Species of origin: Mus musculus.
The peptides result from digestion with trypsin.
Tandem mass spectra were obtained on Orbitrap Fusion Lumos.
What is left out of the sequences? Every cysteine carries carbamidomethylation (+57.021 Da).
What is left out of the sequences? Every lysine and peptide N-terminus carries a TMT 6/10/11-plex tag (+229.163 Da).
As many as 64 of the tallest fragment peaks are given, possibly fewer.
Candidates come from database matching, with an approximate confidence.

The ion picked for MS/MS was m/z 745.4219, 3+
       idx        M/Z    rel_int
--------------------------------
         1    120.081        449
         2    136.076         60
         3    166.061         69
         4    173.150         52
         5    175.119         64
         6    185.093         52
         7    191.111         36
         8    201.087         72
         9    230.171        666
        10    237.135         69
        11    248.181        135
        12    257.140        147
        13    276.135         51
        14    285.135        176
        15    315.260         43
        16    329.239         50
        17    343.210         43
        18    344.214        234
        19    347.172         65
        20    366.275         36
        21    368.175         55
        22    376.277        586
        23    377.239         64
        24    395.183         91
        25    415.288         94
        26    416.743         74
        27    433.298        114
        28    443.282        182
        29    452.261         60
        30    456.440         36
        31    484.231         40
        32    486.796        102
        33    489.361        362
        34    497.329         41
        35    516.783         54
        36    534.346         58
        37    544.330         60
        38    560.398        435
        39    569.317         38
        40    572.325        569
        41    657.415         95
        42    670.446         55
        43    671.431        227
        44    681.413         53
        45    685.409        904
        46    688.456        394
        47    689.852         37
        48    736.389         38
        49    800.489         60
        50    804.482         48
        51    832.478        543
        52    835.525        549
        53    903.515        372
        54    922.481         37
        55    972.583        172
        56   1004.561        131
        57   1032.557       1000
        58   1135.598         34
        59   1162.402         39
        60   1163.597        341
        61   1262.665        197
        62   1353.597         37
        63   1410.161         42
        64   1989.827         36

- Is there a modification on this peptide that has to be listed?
  Modifications to report: none.

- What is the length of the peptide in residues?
  Number of residues: 15.

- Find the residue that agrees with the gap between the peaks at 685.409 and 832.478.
  The difference is 147.069, which corresponds to phenylalanine (F), residue mass 147.068.

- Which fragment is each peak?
  376.277 = y1; 489.361 = y2; 560.398 = y3; 688.456 = y4; 835.525 = y5; 972.583 = y6; 486.796 = y6 2+; 344.214 = b1; 443.282 = b2; 572.325 = b3; 685.409 = b4; 832.478 = b5; 903.515 = b6; 1032.557 = b7; 1163.597 = b8; 1262.665 = b9; 670.446 = y4-H2O; 671.431 = y4-NH3; 415.288 = a2; 544.330 = a3; 657.415 = a4; 804.482 = a5; 1004.561 = a7; 1135.598 = a8; 201.087 = internal-AE; 237.135 = internal-VH; 257.140 = internal-HF-CO; 276.135 = internal-FQ; 285.135 = internal-HF; 347.172 = internal-FQA; 368.175 = internal-MVH; 484.231 = internal-HFQA; 120.081 = immonium F; 230.171 = cleaved tag

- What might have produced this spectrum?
  NVELFAEMVHFQALK
ID confidence: 99%

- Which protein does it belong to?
  Rho guanine nucleotide exchange factor 2 (Arhgef2, Q60875), residues 612 to 626.

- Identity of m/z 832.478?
  m/z 832.478, ion b5, the first 5 residues (NVELF), charge 1+.

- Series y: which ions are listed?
  y1, y2, y3, y4, y5 and y6.